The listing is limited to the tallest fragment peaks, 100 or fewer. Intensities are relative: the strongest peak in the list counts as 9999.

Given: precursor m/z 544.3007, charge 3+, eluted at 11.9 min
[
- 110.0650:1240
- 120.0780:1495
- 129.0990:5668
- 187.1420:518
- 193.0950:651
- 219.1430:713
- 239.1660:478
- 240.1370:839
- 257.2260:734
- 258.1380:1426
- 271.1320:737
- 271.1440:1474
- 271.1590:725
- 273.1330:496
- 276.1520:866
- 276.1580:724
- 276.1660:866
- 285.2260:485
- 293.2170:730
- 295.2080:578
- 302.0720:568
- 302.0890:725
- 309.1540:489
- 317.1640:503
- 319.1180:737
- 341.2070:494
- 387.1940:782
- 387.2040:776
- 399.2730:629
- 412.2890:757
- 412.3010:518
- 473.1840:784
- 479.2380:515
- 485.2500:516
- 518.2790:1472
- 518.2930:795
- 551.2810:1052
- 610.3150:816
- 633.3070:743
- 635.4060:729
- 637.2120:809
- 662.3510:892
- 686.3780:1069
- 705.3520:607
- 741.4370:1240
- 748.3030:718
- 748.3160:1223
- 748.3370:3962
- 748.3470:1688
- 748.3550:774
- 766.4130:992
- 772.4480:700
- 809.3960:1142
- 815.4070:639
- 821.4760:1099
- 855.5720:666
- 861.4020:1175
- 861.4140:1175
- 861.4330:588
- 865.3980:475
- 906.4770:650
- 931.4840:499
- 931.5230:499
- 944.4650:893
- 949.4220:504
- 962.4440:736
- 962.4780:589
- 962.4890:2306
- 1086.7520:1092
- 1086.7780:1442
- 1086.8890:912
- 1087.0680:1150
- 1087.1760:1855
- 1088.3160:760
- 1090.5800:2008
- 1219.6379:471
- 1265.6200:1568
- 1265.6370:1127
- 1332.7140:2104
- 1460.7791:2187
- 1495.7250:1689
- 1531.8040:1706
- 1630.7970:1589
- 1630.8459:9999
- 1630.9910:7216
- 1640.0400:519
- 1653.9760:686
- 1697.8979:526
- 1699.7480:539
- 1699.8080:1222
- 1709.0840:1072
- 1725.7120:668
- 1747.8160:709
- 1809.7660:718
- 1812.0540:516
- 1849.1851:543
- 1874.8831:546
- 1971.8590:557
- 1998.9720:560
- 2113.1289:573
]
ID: VAKLEKTIDDLEEK (firm)
Chemical formula: C71H123N17O26; Mass error: -1.4 ppm; Share of listed intensity explained: 26%; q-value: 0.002; Source protein: Tropomyosin alpha-4 chain (TPM4, P67936); Organism: Homo sapiens; Precursor neutral mass: 1629.880 Da; Residues whose order the peaks leave open: L11-E12, E13-K14
Assigned peaks:
ion	m/z
y1-H2O	129.0990
y2-H2O	258.1380
y2	276.1580
y5 2+	317.1640
y3-H2O	387.1940
b4	412.2890
int. DDLE	473.1840
y4	518.2790
y10 2+	610.3150
y5	633.3070
y6	748.3370
y13 2+	766.4130
y7	861.4140
y8-H2O	944.4650
y8	962.4780
y9	1090.5800
y10	1219.6379
y11	1332.7140
y12	1460.7791
y13	1531.8040

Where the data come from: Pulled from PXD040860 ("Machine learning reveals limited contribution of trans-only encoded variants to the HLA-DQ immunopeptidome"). Taxon: Homo sapiens. Sample conditions: run type: fraction series; strain: IHW09060; material: HLA-homozygous B lymphoblastoid cells; medium: RPMI with 15% fetal bovine serum and sodium pyruvate; extract: HLA-DQ-bound peptides (SPVL3 antibody affinity eluate); fraction: RP-HPLC fraction 21. Protease: none. Data were collected on TripleTOF 5600.